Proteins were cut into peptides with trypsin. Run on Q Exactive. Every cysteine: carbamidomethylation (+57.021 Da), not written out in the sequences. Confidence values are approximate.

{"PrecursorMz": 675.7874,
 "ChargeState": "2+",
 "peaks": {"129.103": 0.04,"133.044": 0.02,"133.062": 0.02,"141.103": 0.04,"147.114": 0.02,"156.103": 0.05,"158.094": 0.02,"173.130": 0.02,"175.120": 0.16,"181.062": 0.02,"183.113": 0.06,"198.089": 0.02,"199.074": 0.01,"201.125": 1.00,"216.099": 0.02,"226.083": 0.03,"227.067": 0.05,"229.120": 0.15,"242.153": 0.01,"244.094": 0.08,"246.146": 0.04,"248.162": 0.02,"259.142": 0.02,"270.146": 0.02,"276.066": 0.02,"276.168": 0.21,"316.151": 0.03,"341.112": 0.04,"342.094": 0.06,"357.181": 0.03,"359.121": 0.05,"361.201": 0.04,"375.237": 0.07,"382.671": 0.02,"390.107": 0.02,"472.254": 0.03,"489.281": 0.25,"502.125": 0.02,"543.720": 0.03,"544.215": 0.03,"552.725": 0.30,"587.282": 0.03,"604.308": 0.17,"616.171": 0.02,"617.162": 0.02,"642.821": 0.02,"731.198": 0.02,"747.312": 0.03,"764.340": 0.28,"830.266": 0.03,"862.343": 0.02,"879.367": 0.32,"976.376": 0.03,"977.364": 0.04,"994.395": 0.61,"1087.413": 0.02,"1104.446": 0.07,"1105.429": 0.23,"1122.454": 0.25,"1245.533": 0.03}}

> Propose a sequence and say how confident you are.
  DIQDDCDNVTR [high]

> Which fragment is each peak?
imm C(cam) = 133.044; y1-NH3 = 158.094; y1 = 175.120; a2 = 201.125; QD-CO internal = 216.099; b2 = 229.120; IQ internal = 242.153; QD internal = 244.094; y2-NH3 = 259.142; DC internal = 276.066; y2 = 276.168; b3 = 357.181; QDD internal = 359.121; y3 = 375.237; y6 2+ = 382.671; CDN internal = 390.107; y4-NH3 = 472.254; y4 = 489.281; y9-H2O 2+ = 552.725; y5-NH3 = 587.282; y5 = 604.308; y6-NH3 = 747.312; y6 = 764.340; y7-NH3 = 862.343; y7 = 879.367; y8-H2O = 976.376; y8-NH3 = 977.364; y8 = 994.395; y9-H2O = 1104.446; y9-NH3 = 1105.429; y9 = 1122.454

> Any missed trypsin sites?
No site was missed.

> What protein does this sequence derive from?
Arogenate dehydratase/prephenate dehydratase 2, chloroplastic (ADT2, Q9SSE7), residues 259 to 269 (shared; other genes: 3).

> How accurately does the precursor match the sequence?
The calculated value is m/z 675.7832, and the resulting error is +6.3 ppm.